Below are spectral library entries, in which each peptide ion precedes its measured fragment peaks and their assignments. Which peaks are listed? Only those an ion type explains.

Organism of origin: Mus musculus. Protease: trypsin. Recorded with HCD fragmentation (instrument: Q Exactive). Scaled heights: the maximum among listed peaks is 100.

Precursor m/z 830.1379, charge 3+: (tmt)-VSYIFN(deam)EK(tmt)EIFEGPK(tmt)
(120.081,6) [F immonium]
(136.076,7) [Y immonium]
(223.108,2) [int. SY-CO]
(230.171,100) [intact tag]
(251.103,3) [int. SY]
(301.244,18) [a1]
(329.239,22) [b1]
(376.276,15) [y1]
(388.276,2) [a2]
(398.261,4) [b2-H2O]
(416.271,20) [b2]
(473.329,16) [y2]
(487.309,4) [int. EK(tmt)]
(530.351,31) [y3]
(551.340,9) [a3]
(561.324,7) [b3-H2O]
(579.335,24) [b3]
(616.350,5) [int. EK(tmt)E]
(641.384,4) [y4-H2O]
(659.395,7) [y4]
(664.425,3) [a4]
(692.419,16) [b4]
(703.426,6) [y8^2+]
(729.438,3) [int. EK(tmt)EI]
(758.944,5) [y9-H2O^2+]
(759.444,6) [y9-H2O^2+ M+1]
(767.949,21) [y9^2+]
(785.431,6) [b9^2+]
(806.462,12) [y5]
(825.462,3) [y10^2+]
(825.966,4) [y10^2+ M+1]
(839.487,6) [b5]
(841.976,3) [b10^2+]
(898.997,3) [y11^2+]
(902.518,2) [y6-NH3]
(919.546,5) [y6]
(954.515,22) [b6]
(1048.588,3) [y7]
(1080.585,2) [y14^2+]
Certainty: 99%

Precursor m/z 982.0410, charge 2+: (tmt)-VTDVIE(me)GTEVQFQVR
(101.072,2) [Q immonium]
(120.081,8) [F immonium]
(158.093,4) [y1-NH3]
(175.119,15) [y1]
(201.087,3) [int. E(me)G]
(228.135,3) [int. VQ]
(230.171,100) [intact tag]
(257.161,3) [y2-NH3]
(274.188,2) [y2]
(276.134,4) [int. QF]
(301.244,25) [a1]
(329.239,25) [b1]
(430.286,9) [b2]
(527.303,3) [b3-H2O]
(545.314,91) [b3]
(616.388,4) [a4]
(644.383,26) [b4]
(677.375,3) [y5]
(757.467,15) [b5]
(776.442,7) [y6]
(957.548,3) [b7]
(1063.560,5) [y9]
(1187.637,3) [b9]
(1189.596,2) [y10-NH3]
(1206.613,8) [y10]
(1286.708,2) [b10]
(1319.697,10) [y11]
(1418.765,12) [y12]
(1634.840,4) [y14]
(1635.841,4) [y14 M+1]
Certainty: 90%

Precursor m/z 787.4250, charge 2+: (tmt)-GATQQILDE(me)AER
(101.072,5) [Q immonium]
(102.056,5) [E immonium]
(112.087,8) [R-NH3 immonium]
(158.093,13) [y1-NH3]
(175.119,56) [y1]
(230.171,100) [intact tag]
(287.136,5) [y2-NH3]
(287.193,10) [b1]
(330.234,11) [a2]
(358.229,14) [b2]
(375.199,4) [y3]
(431.283,5) [a3]
(459.276,10) [b3]
(500.247,8) [y4-H2O]
(518.257,50) [y4]
(549.287,21) [y9-H2O^2+]
(587.335,15) [b4]
(633.285,5) [y5]
(687.399,5) [a5]
(715.395,31) [b5]
(828.479,12) [b6]
(941.564,5) [b7]
(1056.591,17) [b8]
Certainty: 90%